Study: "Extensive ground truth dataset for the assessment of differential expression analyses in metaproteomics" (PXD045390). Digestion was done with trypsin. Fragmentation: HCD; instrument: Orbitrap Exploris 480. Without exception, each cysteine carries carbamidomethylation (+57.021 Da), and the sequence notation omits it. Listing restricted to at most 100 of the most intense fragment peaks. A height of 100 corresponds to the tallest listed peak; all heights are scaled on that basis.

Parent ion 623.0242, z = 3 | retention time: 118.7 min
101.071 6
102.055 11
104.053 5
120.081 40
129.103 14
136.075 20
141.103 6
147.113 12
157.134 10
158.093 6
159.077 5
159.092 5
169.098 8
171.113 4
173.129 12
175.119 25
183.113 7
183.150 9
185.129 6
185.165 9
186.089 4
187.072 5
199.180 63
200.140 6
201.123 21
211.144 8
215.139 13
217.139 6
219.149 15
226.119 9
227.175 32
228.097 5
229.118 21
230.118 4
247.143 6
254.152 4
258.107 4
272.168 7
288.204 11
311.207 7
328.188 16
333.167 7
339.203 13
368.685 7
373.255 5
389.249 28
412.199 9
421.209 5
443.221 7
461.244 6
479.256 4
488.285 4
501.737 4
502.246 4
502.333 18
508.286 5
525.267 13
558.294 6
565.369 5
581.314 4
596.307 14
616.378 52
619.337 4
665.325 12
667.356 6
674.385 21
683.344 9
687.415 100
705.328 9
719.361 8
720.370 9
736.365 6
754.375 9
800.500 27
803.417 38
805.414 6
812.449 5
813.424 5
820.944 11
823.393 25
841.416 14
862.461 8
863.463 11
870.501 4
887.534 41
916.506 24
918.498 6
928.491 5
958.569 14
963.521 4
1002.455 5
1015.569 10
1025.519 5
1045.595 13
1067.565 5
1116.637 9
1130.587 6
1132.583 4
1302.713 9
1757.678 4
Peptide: LLPAGLGEASASLANLTIR
Posterior probability: 0.99
PTMs: none
Matched intensity: 43%
Bonds covered: 13 of 18
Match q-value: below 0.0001
Protein's organism: Rhizobium johnstonii
Residues the ladder does not order: P3-L6, G7-E8
Fragment assignments: 687.415 y6; 199.180 a2; 616.378 y5; 887.534 y8; 227.175 b2; 389.249 y3; 800.500 y7; 175.119 y1; 502.333 y4; 958.569 y9; 525.267 int PAGLGE; 1045.595 y10; 339.203 int LPAG; 820.944 y17²⁺; 288.204 y2; 102.055 E immonium; 1116.637 y11; 1302.713 y13; 226.119 int PAG; 158.093 y1-NH3; 1067.565 b12; 565.369 b6; 812.449 y17-NH3²⁺; 870.501 y8-NH3; 258.107 int GEA